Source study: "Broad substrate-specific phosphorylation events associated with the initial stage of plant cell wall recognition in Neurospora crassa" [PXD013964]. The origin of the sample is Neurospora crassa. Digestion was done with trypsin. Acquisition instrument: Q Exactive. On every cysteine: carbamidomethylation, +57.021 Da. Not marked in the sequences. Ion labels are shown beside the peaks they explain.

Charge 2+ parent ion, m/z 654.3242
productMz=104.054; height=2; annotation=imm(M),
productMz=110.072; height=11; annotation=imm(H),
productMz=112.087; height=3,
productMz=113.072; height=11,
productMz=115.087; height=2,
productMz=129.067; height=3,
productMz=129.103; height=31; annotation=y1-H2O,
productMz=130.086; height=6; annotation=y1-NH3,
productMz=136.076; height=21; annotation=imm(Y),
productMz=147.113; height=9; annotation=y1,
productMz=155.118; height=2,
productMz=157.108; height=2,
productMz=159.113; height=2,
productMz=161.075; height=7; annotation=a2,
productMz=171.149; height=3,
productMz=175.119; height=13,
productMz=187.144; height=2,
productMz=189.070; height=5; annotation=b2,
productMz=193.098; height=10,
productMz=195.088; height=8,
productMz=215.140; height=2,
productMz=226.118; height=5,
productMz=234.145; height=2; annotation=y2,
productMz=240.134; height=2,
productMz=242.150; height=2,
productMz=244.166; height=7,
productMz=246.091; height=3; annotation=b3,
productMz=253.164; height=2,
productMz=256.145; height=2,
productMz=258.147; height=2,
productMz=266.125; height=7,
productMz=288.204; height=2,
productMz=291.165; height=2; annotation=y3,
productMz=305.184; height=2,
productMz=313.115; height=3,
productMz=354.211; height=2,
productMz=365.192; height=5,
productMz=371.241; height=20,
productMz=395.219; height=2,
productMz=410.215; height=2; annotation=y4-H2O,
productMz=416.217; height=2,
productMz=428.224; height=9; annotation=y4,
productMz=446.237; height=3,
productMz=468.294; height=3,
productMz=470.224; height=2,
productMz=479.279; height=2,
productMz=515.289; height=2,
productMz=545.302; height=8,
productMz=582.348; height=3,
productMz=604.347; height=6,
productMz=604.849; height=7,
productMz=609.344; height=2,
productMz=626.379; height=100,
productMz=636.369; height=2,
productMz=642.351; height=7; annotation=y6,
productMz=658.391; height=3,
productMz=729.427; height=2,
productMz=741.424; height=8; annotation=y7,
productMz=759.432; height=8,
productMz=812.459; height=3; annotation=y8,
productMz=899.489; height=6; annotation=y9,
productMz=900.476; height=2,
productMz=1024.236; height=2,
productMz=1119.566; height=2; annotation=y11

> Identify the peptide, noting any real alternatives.
GMGYSAVTLHGSK (secure)

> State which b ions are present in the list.
b2 and b3.